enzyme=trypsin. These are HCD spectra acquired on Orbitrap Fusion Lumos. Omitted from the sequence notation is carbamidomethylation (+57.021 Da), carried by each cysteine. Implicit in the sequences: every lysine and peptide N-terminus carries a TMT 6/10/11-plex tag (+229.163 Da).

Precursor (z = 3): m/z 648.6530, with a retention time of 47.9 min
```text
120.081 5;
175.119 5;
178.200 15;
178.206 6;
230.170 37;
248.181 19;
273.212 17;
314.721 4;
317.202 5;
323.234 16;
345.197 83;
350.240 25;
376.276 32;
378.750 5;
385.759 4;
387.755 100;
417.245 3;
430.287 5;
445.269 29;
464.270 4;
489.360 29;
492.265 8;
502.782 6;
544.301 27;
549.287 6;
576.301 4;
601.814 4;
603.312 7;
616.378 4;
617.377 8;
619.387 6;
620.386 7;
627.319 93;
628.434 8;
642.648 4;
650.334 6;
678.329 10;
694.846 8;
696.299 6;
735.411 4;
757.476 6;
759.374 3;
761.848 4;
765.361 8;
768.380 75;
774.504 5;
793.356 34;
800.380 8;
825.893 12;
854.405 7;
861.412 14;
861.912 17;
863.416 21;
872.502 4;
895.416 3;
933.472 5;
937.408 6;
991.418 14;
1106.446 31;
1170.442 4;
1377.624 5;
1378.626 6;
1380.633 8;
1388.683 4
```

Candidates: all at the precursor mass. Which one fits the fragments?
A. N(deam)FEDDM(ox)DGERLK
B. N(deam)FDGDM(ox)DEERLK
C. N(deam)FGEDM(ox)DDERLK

N(deam)FGEDM(ox)DDERLK, choice C.

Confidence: 99%
Ion assignments:
y(1) +K: 376.276
y(2) +L: 489.360
y(3)^2+ +R: 323.234
y(4) +E: 774.504
y(4)^2+: 387.755
y(5)^2+ +D: 445.269
y(6)^2+ +D: 502.782
y(7)^2+ +M(ox): 576.301
y(11)^2+: 800.380
b(1) +N(deam): 345.197
b(2) +F: 492.265
b(3) +G: 549.287
b(4) +E: 678.329
b(5) +D: 793.356
b(8) +M(ox)DD: 1170.442
y(3)-NH3: 628.434
y(3)-NH3^2+: 314.721
y(4)-NH3: 757.476
y(4)-H2O^2+: 378.750
y(5)-NH3: 872.502
y(7)-CH4SO^2+: 544.301
y(9)-NH3: 1378.626
y(10)-CH4SO: 1388.683
y(11)-CH4SO^2+: 768.380
b(7)-CH4SO: 991.418
b(8)-CH4SO: 1106.446
a(1): 317.202
a(2): 464.270
a(4): 650.334
a(5): 765.361
p-CH4SO^3+: 627.319
p-H2O^3+: 642.648
immonium F: 120.081
tag ion: 230.170